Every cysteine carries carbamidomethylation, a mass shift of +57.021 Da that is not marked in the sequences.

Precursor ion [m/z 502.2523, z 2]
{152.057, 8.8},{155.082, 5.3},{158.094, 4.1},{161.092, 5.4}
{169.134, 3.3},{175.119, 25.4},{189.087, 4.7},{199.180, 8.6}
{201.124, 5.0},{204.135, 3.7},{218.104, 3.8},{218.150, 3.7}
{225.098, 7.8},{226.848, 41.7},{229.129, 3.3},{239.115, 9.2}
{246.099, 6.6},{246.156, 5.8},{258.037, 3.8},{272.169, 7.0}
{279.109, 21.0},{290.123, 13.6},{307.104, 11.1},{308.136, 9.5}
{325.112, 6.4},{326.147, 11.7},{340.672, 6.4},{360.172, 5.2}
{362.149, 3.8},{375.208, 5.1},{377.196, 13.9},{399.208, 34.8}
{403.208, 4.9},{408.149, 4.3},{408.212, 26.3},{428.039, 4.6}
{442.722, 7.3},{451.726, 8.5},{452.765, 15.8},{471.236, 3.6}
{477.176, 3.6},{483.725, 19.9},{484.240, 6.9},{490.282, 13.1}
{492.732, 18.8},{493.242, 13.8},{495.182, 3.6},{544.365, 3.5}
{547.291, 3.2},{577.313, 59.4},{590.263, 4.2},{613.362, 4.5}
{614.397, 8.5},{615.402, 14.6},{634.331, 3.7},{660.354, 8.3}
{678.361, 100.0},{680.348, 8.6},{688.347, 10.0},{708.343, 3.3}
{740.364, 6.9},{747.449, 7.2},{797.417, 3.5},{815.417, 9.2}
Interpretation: TSHTSIMAR
Confidence in the match: 99%
Mass error: -1.6 ppm | Source protein: Phosphoenolpyruvate-protein phosphotransferase (ptsI, P08839) | Protein positions: 187-195 | Organism: Escherichia coli
Peak assignments:
y6 678.361
y5 577.313
y7-H2O(2+) 399.208
y7(2+) 408.212
y1 175.119
y3 377.196
precursor-H2O(2+) 493.242
y4 490.282
b3 326.147
b3-H2O 308.136
int HT 239.115
y7 815.417
y8(2+) 451.726
y6-H2O 660.354
int SH 225.098
y8-H2O(2+) 442.722
y2 246.156
a2 161.092
y3-NH3 360.172
int SI 201.124
b2 189.087
y1-NH3 158.094
y7-H2O 797.417
y2-NH3 229.129

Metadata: The biological source of the sample is Escherichia coli. The sample: material: cells. Enzyme used for proteolysis: trypsin. Fragmentation = HCD.